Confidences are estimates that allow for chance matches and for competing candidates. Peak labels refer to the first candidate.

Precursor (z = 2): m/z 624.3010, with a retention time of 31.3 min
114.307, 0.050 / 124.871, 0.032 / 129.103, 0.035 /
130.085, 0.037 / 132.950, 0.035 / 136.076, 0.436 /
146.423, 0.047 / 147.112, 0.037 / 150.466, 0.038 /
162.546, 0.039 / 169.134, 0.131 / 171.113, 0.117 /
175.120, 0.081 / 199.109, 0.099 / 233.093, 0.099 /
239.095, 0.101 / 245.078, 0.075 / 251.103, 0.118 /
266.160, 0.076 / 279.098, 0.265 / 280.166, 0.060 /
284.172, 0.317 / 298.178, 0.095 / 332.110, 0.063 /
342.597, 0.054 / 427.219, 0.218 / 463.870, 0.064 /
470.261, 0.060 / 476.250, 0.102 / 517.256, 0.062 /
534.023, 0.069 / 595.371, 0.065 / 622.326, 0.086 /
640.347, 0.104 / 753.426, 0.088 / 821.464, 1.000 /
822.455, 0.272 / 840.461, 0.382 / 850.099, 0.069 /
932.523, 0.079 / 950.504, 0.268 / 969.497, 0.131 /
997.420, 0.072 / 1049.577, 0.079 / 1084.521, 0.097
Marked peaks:
- y1 +K, 147.112
- y2 +H, 284.172
- y5 +QLD, 640.347
- y6 +I, 753.426
- y7 +S, 840.461
- y8 +E, 969.497
- y9 +D, 1084.521
- b2 +YD, 279.098
- y1-H2O, 129.103
- y1-NH3, 130.085
- y2-H2O, 266.160
- y5-H2O, 622.326
- y7-H2O, 822.455
- y8-H2O(2+), 476.250
- a2, 251.103
- int DE, 245.078
- int DES, 332.110
- int IQLD, 470.261
- imm. Y, 136.076
Leading candidate: YDESIQLDHK, almost certain
Modifications: none | Elemental formula: C54H82N14O20 | Mass error: +3.6 ppm | From protein: Prolow-density lipoprotein receptor-related protein 1 (LRP1, Q07954) | Position in protein: 1836-1845

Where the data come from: The sample originates from Homo sapiens. Note that fragmentation was by HCD.